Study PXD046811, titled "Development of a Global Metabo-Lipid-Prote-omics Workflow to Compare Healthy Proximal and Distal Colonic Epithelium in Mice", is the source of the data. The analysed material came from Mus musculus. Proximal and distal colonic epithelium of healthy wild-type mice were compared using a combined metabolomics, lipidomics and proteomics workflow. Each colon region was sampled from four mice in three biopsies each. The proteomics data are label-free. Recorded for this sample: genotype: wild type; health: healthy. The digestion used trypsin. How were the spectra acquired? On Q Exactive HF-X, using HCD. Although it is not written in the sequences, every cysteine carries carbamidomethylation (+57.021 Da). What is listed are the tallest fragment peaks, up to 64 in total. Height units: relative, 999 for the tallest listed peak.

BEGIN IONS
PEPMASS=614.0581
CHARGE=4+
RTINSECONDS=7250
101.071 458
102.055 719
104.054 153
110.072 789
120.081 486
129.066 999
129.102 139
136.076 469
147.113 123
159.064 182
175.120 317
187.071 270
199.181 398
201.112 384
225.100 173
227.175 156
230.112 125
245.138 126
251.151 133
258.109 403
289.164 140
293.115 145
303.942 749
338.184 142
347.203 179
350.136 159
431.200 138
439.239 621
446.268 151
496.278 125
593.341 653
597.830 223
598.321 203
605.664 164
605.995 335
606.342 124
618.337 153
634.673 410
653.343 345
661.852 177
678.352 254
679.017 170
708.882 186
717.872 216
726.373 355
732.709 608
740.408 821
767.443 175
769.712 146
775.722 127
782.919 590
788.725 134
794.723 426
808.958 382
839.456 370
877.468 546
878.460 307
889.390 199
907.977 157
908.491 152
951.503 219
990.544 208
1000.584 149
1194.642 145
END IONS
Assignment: AGEYMSHLLEQGFLHFFVTAR
Certainty: 99%
Molecular formula: C114H165N29O30S
Calculated mass: 2452.1998 Da
Precursor error: +1.4 ppm
Share of listed intensity explained: 77%
Backbone bonds with an ion: 18 of 20
Fragment assignments:
101.071: a2
102.055: immonium E
104.054: immonium M
110.072: immonium H
120.081: immonium F
129.066: b2
136.076: immonium Y
175.120: y1
187.071: internal-GE
199.181: internal-LL-CO
225.100: internal-SH
227.175: internal-LL
230.112: a3
251.151: internal-HL
258.109: b3
293.115: internal-EY
338.184: internal-SHL
347.203: y3
350.136: internal-GEY
439.239: y7^2
446.268: y4
593.341: y5
597.830: y10^2
605.664: y15^3
605.995: y15^3 iso1
634.673: y16^3
653.343: y11-NH3^2
661.852: y11^2
678.352: y17^3
717.872: y12-NH3^2
726.373: y12^2
732.709: y18^3
740.408: y6
775.722: y19^3
782.919: y13^2
794.723: y20^3
839.456: y14^2
877.468: y7
889.390: b8
907.977: y15^2
951.503: y16^2
990.544: y8
1194.642: y10